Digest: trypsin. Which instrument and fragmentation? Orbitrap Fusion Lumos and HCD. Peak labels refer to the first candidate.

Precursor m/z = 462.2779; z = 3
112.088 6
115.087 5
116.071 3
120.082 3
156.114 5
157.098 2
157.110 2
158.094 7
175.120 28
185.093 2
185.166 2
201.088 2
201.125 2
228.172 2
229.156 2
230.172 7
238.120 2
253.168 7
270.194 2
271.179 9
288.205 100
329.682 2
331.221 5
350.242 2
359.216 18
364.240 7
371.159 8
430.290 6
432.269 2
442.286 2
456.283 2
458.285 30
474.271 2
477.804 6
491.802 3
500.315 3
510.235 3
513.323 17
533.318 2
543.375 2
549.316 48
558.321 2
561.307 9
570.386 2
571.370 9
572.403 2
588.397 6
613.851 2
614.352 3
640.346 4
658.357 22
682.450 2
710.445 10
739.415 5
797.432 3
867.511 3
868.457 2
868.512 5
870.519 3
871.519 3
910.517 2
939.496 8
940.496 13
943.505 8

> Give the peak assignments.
{"112.088": "immonium R-NH3", "157.098": "internal-PS-CO", "157.110": "y1-H2O", "158.094": "y1-NH3", "175.120": "y1", "185.093": "internal-PS", "230.172": "intact tag", "270.194": "y2-H2O", "271.179": "y2-NH3", "288.205": "y2", "329.682": "y6++", "331.221": "a1", "359.216": "b1", "364.240": "b4++", "371.159": "internal-PSAD", "430.290": "a2", "456.283": "b6++", "458.285": "b2", "474.271": "y4", "491.802": "b7++", "543.375": "a3", "549.316": "b8++", "561.307": "y5", "571.370": "b3", "640.346": "y6-H2O", "658.357": "y6", "710.445": "b4-NH3", "797.432": "y7-NH3", "910.517": "y8-NH3"}

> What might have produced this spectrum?
(+229.16)-EVIRPSADLR
Conf.: very strong

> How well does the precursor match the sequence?
From the calculated m/z, 462.2752, an error of +5.9 ppm follows.

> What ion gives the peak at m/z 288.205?
The m/z 288.205 peak is y2, meaning the last 2 residues (LR), charge 1+.

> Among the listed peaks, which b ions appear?
b1, b2, b3, b4, b6, b7 and b8.